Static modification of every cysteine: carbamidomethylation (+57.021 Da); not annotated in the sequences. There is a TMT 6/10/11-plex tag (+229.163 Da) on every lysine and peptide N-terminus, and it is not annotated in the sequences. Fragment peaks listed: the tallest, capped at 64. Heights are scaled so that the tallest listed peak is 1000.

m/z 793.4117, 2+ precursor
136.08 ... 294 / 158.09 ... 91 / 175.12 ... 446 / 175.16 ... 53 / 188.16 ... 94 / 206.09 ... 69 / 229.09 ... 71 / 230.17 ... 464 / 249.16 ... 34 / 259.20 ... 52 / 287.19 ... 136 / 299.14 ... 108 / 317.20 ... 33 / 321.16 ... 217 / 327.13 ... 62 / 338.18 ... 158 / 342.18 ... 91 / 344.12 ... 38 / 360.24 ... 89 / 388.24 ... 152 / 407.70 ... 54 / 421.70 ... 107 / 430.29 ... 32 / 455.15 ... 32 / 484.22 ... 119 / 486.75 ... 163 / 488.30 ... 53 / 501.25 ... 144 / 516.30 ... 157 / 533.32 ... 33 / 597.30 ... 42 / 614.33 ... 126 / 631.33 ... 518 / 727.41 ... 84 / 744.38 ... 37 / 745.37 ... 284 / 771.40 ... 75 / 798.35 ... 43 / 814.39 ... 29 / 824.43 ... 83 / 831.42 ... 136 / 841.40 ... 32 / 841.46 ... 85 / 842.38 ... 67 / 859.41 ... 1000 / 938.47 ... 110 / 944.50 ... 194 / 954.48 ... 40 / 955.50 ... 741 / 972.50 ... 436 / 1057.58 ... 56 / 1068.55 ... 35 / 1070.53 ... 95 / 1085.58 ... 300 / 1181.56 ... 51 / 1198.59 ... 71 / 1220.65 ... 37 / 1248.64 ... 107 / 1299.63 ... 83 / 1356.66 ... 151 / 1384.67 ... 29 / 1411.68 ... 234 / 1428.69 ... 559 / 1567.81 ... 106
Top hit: GTQDNNLLYYR (very high)
Modified residues: only the fixed ones
Formula: C67[13C]4H109N18[15N]O22
Calculated monoisotopic mass: 1584.8099 Da
Precursor error: -0.7 ppm
Explained intensity: 80%
Backbone bonds with an ion: 10 of 10
Neutral mass: 1584.809 Da
Order taken from the database: none
Peaks accounted for: 175.12 = y1, 338.18 = y2, 501.25 = y3, 614.33 = y4, 727.41 = y5, 841.46 = y6, 955.50 = y7, 1070.53 = y8, 1198.59 = y9, 1299.63 = y10, 287.19 = b1, 388.24 = b2, 516.30 = b3, 631.33 = b4, 745.37 = b5, 859.41 = b6, 972.50 = b7, 1085.58 = b8, 1248.64 = b9, 158.09 = y1-NH3, 321.16 = y2-NH3, 484.22 = y3-NH3, 597.30 = y4-NH3, 824.43 = y6-NH3, 938.47 = y7-NH3, 1181.56 = y9-NH3, 841.40 = b6-H2O, 842.38 = b6-NH3, 954.48 = b7-H2O, 1068.55 = b8-NH3, 259.20 = a1, 360.24 = a2, 488.30 = a3, 831.42 = a6, 944.50 = a7, 1057.58 = a8, 1220.65 = a9, 229.09 = internal-NN, 299.14 = internal-YY-CO, 327.13 = internal-YY, 342.18 = internal-NNL, 344.12 = internal-DNN, 136.08 = imm(Y), 230.17 = intact tag

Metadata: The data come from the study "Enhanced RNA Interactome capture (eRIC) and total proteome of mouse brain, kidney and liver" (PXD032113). The analysed material came from Mus musculus. Recorded for this sample: strain: C57BL/6J; genotype: wild type. Proteolysis: trypsin. Mass spectrometer used: Orbitrap Fusion Lumos.